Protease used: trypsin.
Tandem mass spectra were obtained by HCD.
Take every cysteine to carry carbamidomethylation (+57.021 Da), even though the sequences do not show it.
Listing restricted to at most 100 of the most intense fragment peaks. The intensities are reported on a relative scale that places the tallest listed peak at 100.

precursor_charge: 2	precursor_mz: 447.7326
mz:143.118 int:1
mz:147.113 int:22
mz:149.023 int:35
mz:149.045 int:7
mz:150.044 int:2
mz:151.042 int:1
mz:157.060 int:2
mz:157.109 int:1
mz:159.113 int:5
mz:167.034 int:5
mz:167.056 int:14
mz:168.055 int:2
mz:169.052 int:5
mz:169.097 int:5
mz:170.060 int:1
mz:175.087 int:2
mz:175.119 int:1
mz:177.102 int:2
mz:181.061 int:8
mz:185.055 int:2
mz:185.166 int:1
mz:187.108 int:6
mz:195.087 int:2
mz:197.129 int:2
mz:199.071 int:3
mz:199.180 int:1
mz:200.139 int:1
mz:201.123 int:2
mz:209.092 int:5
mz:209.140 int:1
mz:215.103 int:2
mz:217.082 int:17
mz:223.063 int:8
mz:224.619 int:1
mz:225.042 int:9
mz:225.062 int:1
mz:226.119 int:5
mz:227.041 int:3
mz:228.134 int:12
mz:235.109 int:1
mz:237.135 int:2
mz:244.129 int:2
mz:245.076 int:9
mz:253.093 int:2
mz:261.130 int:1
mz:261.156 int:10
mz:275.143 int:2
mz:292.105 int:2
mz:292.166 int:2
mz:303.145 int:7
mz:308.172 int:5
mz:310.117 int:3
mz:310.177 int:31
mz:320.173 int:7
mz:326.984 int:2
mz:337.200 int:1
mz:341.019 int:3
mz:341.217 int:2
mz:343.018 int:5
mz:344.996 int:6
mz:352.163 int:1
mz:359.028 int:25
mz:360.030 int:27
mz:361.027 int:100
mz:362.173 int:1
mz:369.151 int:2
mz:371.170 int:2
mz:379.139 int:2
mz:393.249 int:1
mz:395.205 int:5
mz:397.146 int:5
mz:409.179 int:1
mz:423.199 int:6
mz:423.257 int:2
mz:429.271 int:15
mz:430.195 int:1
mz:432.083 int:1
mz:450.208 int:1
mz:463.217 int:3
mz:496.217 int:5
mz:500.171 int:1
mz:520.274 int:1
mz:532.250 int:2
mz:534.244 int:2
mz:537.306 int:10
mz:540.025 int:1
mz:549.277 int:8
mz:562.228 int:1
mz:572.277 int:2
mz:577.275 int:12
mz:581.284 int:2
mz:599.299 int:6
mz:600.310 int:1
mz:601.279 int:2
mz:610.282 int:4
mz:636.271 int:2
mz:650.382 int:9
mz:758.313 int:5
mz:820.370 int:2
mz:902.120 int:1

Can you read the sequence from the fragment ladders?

The uncharged mass of the precursor at m/z 447.7326 (2+) is 893.451 Da.

y series, reading in from the C-terminus, initial value water plus a proton (19.018):
y1 147.113: +128.095 = K
y2 310.177: +163.064 = Y
y3 423.257: +113.080 = L/I
y4 537.306: +114.049 = N
y5 650.382: +113.076 = L/I
From the last y ion up to MH+: 244.08 = possibly D + E, or M(+15.99) + P (order not shown)

That gives <gap 244.08>LNLYK; these steps do not settle the rest. L is written for L/I.

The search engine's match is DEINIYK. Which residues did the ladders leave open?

The gap of 244.08 is DE, calculated 244.070.
Whole peptide: calculated 893.449 Da, measured 893.451.

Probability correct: 98%
Peak assignments:
y2: 310.18
y1: 147.11
a2: 217.08
y4: 537.31
y5: 650.38
b2: 245.08
y3: 423.26
y2-H2O: 292.17
y4-NH3: 520.27